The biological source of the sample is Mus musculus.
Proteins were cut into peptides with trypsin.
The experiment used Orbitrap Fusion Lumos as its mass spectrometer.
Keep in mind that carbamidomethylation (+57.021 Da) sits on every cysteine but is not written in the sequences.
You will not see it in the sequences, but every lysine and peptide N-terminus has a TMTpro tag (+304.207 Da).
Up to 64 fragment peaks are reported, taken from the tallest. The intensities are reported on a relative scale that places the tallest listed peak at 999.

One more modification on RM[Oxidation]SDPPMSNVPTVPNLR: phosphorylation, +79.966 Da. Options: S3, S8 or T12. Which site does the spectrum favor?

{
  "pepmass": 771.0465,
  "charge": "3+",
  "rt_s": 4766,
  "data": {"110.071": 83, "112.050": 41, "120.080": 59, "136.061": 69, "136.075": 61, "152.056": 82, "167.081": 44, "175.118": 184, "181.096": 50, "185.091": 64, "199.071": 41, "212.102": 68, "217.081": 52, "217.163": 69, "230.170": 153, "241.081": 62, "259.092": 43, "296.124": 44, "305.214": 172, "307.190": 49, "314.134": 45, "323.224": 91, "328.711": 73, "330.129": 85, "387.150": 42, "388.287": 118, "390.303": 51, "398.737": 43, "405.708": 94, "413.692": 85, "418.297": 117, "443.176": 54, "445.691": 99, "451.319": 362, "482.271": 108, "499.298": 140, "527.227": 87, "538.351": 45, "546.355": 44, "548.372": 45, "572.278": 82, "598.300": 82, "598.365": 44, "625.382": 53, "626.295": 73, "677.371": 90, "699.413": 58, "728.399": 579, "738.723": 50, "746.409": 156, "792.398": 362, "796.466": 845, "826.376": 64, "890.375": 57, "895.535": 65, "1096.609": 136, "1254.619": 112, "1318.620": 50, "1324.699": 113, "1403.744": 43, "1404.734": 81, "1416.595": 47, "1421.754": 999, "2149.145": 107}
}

Site: S3. Peptide: RM[Oxidation]S[Phospho]DPPMSNVPTVPNLR. For y10 at 1096.609, y12 at 1324.699 and y13 at 1421.754, S3 gives a match and placement on S8 gives none. Ion(s) y7 at 796.466, y10 at 1096.609 and y13 at 1421.754: match for S3, no match for T12.

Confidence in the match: 99%
Ion assignments: 1421.754: y13, 796.466: y7, 792.398: b4-H3PO4, 175.118: y1, 305.214: intact tag, 499.298: y4, 1096.609: y10, 1324.699: y12, 482.271: y4-NH3, 445.691: b4²⁺, 677.371: b3-H3PO4, 527.227: int. PPMSN, 1404.734: y13-NH3, 626.295: int. PPMSNV, 212.102: int. PN, 895.535: y8, 826.376: b4-CH4SO, 699.413: y6, 890.375: b4, 1318.620: b9-H3PO4, 1416.595: b9, 598.365: y5, 1403.744: y13-H2O, 398.737: y7²⁺